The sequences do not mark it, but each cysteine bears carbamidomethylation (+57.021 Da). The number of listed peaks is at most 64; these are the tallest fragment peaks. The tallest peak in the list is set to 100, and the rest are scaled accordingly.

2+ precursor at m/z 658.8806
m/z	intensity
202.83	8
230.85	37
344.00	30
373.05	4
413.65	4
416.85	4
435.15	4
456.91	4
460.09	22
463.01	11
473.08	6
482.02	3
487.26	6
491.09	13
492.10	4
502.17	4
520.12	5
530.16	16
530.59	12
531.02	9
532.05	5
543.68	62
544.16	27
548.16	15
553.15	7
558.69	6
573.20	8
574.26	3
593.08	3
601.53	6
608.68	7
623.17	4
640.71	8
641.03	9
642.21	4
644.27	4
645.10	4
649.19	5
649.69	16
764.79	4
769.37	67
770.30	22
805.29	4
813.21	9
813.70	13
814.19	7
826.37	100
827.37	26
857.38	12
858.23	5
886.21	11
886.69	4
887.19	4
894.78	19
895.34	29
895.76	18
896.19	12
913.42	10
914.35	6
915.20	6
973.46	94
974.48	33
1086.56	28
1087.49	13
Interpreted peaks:
- y8, 826.37
- y9, 973.46
- y7, 769.37
- y10(2+), 543.68
- b2, 230.85
- y9 13C, 974.48
- b3, 344.00
- y10, 1086.56
- y8 13C, 827.37
- y7 13C, 770.30
- y4, 460.09
- p-H2O(2+), 649.69
- b5-H2O, 530.16
- b5, 548.16
- y10 13C, 1087.49
- b4, 491.09
- b8, 857.38
- y5, 573.20
- y9(2+), 487.26
- b4-H2O, 473.08
- a5, 520.12
- b8 13C, 858.23
- y8(2+), 413.65
- y3, 373.05
- b4 13C, 492.10
- y5 13C, 574.26
Match: TEIFGPVLSVVR, probability 0.99
Chemical formula: C61H101N15O17; Calculated mass: 1315.7500 Da; Mass error: -2.5 ppm; Intensity explained: 67%; Bond coverage: 7 of 11; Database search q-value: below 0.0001; Precursor neutral mass: 1315.747 Da; Stretches of unproven order: T1-E2, P6-V7, V10-R12

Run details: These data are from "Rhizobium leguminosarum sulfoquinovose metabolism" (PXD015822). Organism: Rhizobium cf. leguminosarum. Recorded for this sample: material: whole cell lysate; treatment: sulfoquinovose. Digested with trypsin. Tandem mass spectra were obtained on LTQ Orbitrap Elite by means of CID fragmentation. Fragments were measured at unit resolution, so match them within 0.5 m/z.